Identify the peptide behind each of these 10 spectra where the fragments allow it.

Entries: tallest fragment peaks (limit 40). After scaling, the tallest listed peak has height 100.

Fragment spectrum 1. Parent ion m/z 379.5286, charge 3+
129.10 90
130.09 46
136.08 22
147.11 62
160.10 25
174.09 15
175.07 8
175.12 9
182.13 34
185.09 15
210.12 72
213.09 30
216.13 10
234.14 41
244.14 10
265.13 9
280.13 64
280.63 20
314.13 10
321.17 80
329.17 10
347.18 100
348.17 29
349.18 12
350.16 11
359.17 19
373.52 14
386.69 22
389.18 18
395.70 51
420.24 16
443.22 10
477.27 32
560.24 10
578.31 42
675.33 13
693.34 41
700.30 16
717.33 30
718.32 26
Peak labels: none made
Possible identities: unknown

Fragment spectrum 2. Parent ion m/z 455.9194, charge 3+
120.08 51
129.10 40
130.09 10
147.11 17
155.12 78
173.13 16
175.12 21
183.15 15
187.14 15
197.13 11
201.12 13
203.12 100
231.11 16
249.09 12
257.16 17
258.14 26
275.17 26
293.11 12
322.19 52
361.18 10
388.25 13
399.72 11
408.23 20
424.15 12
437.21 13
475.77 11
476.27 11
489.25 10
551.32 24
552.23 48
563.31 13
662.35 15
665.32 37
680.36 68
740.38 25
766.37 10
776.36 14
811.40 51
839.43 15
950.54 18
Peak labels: 175.12 -> y1 | 361.18 -> y3 | 839.43 -> y7 | 120.08 -> imm(F)
Possible identities:
  KLFHVELHEGR at M+1 - 30%
  LSSQPIGNVHVSK - 20%
  another sequence or form - 50%
More than one sequence is compatible with the scan.

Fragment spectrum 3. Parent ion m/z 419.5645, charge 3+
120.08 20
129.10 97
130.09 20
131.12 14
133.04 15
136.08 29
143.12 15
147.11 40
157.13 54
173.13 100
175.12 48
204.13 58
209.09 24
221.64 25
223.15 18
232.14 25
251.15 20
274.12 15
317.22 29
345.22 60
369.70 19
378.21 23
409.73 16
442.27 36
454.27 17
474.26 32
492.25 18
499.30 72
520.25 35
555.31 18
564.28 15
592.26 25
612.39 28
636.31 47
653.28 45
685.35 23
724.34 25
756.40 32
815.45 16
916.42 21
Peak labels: 175.12 -> y1 | 232.14 -> y2 | 345.22 -> y3 | 474.26 -> y4 | 685.35 -> y7 | 756.40 -> y8 | 916.42 -> y9 | 251.15 -> b4^2 | 369.70 -> y8-18^2 | 133.04 -> imm(C(cam))
Possible identities:
  KVLC(cam)AGT(-h2o)AELGR - 85%
  another sequence or form - 15%
Modified residues: carbamidomethylation on C4 and dehydration on T7
Molecular formula: C53H93N17O16S
Error: +0.8 ppm
Residues whose order the peaks leave open: K1-L3, G6-A8

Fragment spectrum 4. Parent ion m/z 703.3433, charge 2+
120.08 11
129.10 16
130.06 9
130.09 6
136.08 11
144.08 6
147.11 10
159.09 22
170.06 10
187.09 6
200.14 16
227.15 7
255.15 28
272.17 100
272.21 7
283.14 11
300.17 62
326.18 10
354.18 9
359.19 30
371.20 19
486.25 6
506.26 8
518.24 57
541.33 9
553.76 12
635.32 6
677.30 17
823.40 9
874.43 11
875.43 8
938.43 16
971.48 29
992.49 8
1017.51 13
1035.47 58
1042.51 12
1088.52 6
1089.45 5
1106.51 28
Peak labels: 147.11 -> y1 | 359.19 -> y3 | 506.26 -> y4 | 823.40 -> y7 | 938.43 -> y8 | 1035.47 -> y9 | 518.24 -> y9^2 | 1106.51 -> y10 | 553.76 -> y10^2 | 300.17 -> b2 | 371.20 -> b3 | 129.10 -> y1-18 | 130.09 -> y1-17 | 971.48 -> y9-64 | 1042.51 -> y10-64 | 272.17 -> a2 | 120.08 -> imm(F) | 159.09 -> imm(W)
Possible identities:
  WLAPN(deam)GM(ox)LFPDK - 99%
Modified residues: deamidation on N5 and oxidation on M7
Molecular formula: C66H96N14O18S
Error: -1.9 ppm
Residues whose order the peaks leave open: W1-L2, G6-L8, P10-D11

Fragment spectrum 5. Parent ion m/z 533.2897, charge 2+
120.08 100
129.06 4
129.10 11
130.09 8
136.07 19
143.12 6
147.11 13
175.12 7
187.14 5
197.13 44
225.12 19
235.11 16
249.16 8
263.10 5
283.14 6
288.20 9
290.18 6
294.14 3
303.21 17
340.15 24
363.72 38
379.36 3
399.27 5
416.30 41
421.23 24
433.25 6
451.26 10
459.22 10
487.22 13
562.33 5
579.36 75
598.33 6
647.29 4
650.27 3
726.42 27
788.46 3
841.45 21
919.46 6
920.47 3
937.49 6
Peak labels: 147.11 -> y1 | 303.21 -> y2 | 416.30 -> y3 | 579.36 -> y4 | 290.18 -> y4^2 | 726.42 -> y5 | 363.72 -> y5^2 | 841.45 -> y6 | 421.23 -> y6^2 | 225.12 -> b2 | 340.15 -> b3 | 487.22 -> b4 | 919.46 -> b7 | 129.10 -> y1-18 | 130.09 -> y1-17 | 399.27 -> y3-17 | 562.33 -> y4-17 | 197.13 -> a2 | 459.22 -> a4 | 235.11 -> int(DF-28) | 263.10 -> int(DF) | 433.25 -> int(YLR) | 120.08 -> imm(F) | 136.07 -> imm(Y)
Possible identities:
  (pyro)-ELDFYLRK - 75%
  another sequence or form - 25%

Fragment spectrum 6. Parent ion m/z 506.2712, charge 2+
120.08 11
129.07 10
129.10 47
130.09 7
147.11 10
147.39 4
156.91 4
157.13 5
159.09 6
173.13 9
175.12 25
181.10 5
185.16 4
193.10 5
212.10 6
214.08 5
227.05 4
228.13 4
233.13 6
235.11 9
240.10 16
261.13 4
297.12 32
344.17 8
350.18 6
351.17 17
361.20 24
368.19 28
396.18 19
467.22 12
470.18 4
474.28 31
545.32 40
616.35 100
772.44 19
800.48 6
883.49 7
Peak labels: 175.12 -> y1 | 361.20 -> y2 | 474.28 -> y3 | 545.32 -> y4 | 616.35 -> y5 | 772.44 -> y7 | 240.10 -> b2 | 297.12 -> b3 | 396.18 -> b4 | 467.22 -> b5 | 344.17 -> y2-17 | 883.49 -> y8-17 | 212.10 -> a2 | 368.19 -> a4 | 228.13 -> int(GVA) | 159.09 -> imm(W)
Possible identities:
  (pyro)-EQGVAALWR - 75%
  another sequence or form - 25%

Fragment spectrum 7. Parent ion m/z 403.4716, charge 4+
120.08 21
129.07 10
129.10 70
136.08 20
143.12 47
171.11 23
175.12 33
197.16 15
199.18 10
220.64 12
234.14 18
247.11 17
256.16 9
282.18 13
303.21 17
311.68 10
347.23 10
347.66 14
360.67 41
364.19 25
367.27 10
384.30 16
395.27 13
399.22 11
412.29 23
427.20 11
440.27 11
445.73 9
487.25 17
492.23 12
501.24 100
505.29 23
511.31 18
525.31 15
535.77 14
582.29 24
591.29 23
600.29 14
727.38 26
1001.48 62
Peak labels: 175.12 -> y1 | 303.21 -> y2 | 440.27 -> y3 | 220.64 -> y3^2 | 511.31 -> y4 | 256.16 -> y4^2 | 727.38 -> y6 | 364.19 -> y6^2 | 445.73 -> y7^2 | 487.25 -> y8^2 | 535.77 -> y9^2 | 600.29 -> y10^2 | 412.29 -> b4 | 591.29 -> y10-18^2 | 282.18 -> b3-17 | 395.27 -> b4-17 | 384.30 -> a4 | 399.22 -> precursor-17^4 | 136.08 -> imm(Y)
Possible identities:
  KLGIEPT(-h2o)YSEAHKR - 90%
Modified residues: dehydration on T7
Molecular formula: C72H115N21O21
Error: -0.2 ppm
Residues whose order the peaks leave open: K1-I4, S9-E10

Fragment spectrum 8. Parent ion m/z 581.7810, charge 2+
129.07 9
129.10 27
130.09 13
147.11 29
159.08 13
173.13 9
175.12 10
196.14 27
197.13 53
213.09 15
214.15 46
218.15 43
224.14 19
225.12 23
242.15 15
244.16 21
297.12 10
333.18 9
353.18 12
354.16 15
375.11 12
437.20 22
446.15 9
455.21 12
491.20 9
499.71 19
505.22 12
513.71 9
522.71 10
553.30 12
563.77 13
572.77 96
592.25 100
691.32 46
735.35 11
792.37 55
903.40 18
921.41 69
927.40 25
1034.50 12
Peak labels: 147.11 -> y1 | 218.15 -> y2 | 333.18 -> y3 | 505.22 -> y4 | 592.25 -> y5 | 691.32 -> y6 | 792.37 -> y7 | 921.41 -> y8 | 1034.50 -> y9 | 242.15 -> b2 | 129.10 -> y1-18 | 130.09 -> y1-17 | 903.40 -> y8-18 | 224.14 -> b2-18 | 225.12 -> b2-17 | 353.18 -> b3-18 | 354.16 -> b3-17 | 455.21 -> b4-17 | 553.30 -> b5-18 | 927.40 -> b8-18 | 214.15 -> a2 | 572.77 -> precursor-18^2 | 375.11 -> int(SD(cam)D)
Possible identities:
  QLETVSD(cam)DAK - 65%
  QLETVSDD(cam)AK - 5%
  another sequence or form - 30%
Same sequence; the site is what is uncertain.

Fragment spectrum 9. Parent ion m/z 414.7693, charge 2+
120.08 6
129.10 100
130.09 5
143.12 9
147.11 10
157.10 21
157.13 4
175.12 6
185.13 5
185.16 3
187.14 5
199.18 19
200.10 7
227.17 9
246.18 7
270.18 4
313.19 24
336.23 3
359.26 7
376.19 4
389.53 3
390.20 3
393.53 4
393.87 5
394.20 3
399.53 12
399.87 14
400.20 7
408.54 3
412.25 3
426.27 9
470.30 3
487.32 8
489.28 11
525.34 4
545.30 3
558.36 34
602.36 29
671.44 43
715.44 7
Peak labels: 147.11 -> y1 | 246.18 -> y2 | 359.26 -> y3 | 487.32 -> y4 | 558.36 -> y5 | 671.44 -> y6 | 336.23 -> y6^2 | 157.10 -> b2 | 270.18 -> b3 | 130.09 -> y1-17 | 470.30 -> y4-17 | 129.10 -> a2 | 157.13 -> int(LA-28) | 185.13 -> int(LA) | 200.10 -> int(AQ) | 313.19 -> int(LAQ) | 412.25 -> int(VLAQ) | 426.27 -> int(LAQL)
Possible identities:
  GVLAQLVK at M+1 - 90%
Modified residues: none
Molecular formula: C38H70N10O10
Residues whose order the peaks leave open: G1-V2

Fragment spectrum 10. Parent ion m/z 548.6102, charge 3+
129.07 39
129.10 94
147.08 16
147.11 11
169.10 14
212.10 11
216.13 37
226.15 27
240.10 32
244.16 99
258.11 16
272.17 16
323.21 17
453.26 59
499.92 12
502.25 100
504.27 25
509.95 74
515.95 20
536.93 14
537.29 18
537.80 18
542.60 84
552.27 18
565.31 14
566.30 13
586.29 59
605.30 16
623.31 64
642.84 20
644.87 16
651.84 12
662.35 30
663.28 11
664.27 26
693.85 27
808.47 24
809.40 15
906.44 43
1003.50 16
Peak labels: 147.11 -> y1 | 244.16 -> y2 | 906.44 -> y7 | 1003.50 -> y8 | 502.25 -> y8^2 | 586.29 -> y10^2 | 693.85 -> y12^2 | 258.11 -> b2 | 129.10 -> y1-18 | 226.15 -> y2-18 | 663.28 -> y5-18 | 664.27 -> y5-17 | 808.47 -> y7-98 | 453.26 -> y8-98^2 | 644.87 -> y12-98^2 | 240.10 -> b2-18 | 552.27 -> b5-18 | 623.31 -> b6-18 | 537.29 -> b10-18^2 | 651.84 -> b12-98^2 | 515.95 -> precursor-98^3 | 542.60 -> precursor-18^3 | 169.10 -> int(PA) | 216.13 -> int(SK) | 323.21 -> int(PPK) | 537.80 -> b10-18^2+i
Possible identities:
  EQSKPAPPKQQT(ph)PK - 98%
Modified residues: phosphorylation on T12
Molecular formula: C68H115N20O25P
Error: +0.5 ppm
Residues whose order the peaks leave open: E1-Q2, S3-K4, P5-A6, P8-T12

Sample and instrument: The sample was prepared from Caenorhabditis elegans. Embryo extracts incubated with GFP-Trap beads, washed, boiled in SDS buffer, SDS-PAGE and in-gel digestion; nanoLC (C18, 73-min gradient) on Orbitrap Exploris 480 with FAIMS Pro (CV -45/-65), DDA, label-free quantification. Conditions of this sample: material: embryos; treatment: heat stress (26 °C); extract: GFP-Trap immunoprecipitation. Protease used: trypsin. Instrument used: Orbitrap Exploris 480. Fragmentation used: HCD.